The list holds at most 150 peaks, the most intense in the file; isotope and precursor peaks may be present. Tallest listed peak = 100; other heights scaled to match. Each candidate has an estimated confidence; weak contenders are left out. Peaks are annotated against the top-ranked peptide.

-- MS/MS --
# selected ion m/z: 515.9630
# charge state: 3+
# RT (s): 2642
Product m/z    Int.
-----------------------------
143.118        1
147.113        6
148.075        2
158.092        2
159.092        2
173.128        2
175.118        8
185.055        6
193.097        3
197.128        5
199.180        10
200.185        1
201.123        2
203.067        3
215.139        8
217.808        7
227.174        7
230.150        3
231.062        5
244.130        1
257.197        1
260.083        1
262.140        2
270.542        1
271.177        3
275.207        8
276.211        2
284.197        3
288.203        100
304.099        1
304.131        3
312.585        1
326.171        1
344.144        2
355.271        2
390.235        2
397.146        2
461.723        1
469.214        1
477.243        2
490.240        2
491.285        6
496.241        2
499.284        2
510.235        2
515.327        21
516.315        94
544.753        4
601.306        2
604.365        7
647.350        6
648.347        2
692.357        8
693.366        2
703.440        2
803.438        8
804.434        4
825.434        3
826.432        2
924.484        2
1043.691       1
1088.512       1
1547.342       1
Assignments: 147.113: y1+ | 215.139: a2+ | 257.197: y2-H2O+ | 275.207: y2+ | 276.211: y2+ 13C | 326.171: b3-H2O+ | 390.235: y3+ | 491.285: y4+ | 604.365: y5+ | 703.440: y6+ | 825.434: b7-H2O+ | 826.432: b7-H2O+ 13C
Candidate: EITKLEEVLTDKK
Match confidence: firm, 99%
Other candidates: none
PTMs: none
Error: +0.7 ppm
Species: Bos taurus
Precursor neutral mass: 1544.867 Da

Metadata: In terms of species, the sample is from Bos taurus. The study asks how an enhanced plane of nutrition in early life affects the anterior pituitary proteome of heifer calves. Calves were fed a high or moderate plane of nutrition from 3 to 21 weeks of age. Anterior pituitary tissue was then harvested for label-free proteomics. Sample details: material: anterior pituitary; time: 21 weeks of age. Proteolytic enzyme: trypsin. The mass spectrometer used was Q Exactive HF, with HCD as the fragmentation method.